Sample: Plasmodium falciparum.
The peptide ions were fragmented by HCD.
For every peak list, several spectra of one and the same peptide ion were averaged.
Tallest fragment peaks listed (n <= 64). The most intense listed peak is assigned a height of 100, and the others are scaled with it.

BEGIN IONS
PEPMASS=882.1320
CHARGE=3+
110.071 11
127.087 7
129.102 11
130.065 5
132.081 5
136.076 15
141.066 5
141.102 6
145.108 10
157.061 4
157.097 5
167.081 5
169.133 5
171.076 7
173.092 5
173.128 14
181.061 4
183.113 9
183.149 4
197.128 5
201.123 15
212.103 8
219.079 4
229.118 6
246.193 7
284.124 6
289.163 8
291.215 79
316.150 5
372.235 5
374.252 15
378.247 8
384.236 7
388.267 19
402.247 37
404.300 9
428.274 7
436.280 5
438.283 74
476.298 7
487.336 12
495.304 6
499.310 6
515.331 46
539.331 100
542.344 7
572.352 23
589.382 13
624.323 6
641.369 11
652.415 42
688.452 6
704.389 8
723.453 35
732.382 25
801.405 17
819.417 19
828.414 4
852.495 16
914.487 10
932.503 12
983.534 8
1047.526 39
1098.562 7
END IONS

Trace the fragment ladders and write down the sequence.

A precursor at m/z 882.1320 with charge 3+ means a neutral mass of 2643.374 Da.

The y ladder begins at 19.018 (water plus a proton) and is read from the C-terminus:
y1 291.215: +272.197 = K(+144.10)
y2 438.283: +147.068 = F
y3 539.331: +101.048 = T
y4 652.415: +113.084 = L/I
y5 723.453: +71.038 = A
y6 852.495: +129.042 = E
y7 983.534: +131.039 = M
y8 1098.562: +115.028 = D
Difference between MH+ and the last y ion: 1545.82 = an unread stretch

b series | from N-terminus | start H+ (1.007):
b2 289.163: +288.156 = a gap, perhaps G + S, after taking off the terminal +144.10
b3 402.247: +113.084 = L/I
b4 515.331: +113.084 = L/I
b5 572.352: +57.021 = G
b 732.382: +160.030 = a gap, perhaps C + G
b 819.417: +87.035 = S
b 932.503: +113.086 = L/I
b 1047.526: +115.023 = D

Across the two ladders, b 1047.526 to the complement of y 1098.562: 499.30 = an unread stretch

Partial sequence: <288.156>LLG<160.030>SLD<499.30>DMEALTFK[iTRAQ4plex]. Each L may be isoleucine.

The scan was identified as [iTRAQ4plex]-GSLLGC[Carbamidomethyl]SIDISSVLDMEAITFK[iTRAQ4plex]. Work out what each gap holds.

288.156 Da is [iTRAQ4plex]-GS, whose residues add up to 288.156.
160.030 Da is C[Carbamidomethyl], whose residues add up to 160.031.
499.30 Da is ISSVL, whose residues add up to 499.301.
Peptide mass: 2643.374 Da (calculated).

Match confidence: confident
Labelled peaks:
m/z 291.215: y1
m/z 438.283: y2
m/z 539.331: y3
m/z 652.415: y4
m/z 723.453: y5
m/z 852.495: y6
m/z 983.534: y7
m/z 1098.562: y8
m/z 289.163: b2
m/z 402.247: b3
m/z 515.331: b4
m/z 572.352: b5
m/z 732.382: b6
m/z 819.417: b7
m/z 932.503: b8
m/z 1047.526: b9
m/z 384.236: b3-H2O
m/z 801.405: b7-H2O
m/z 914.487: b8-H2O
m/z 374.252: a3
m/z 487.336: a4
m/z 704.389: a6
m/z 173.128: internal SL-CO
m/z 183.113: internal SL-H2O
m/z 201.123: internal SL
m/z 229.118: internal ID
m/z 316.150: internal SID
m/z 145.108: whole tag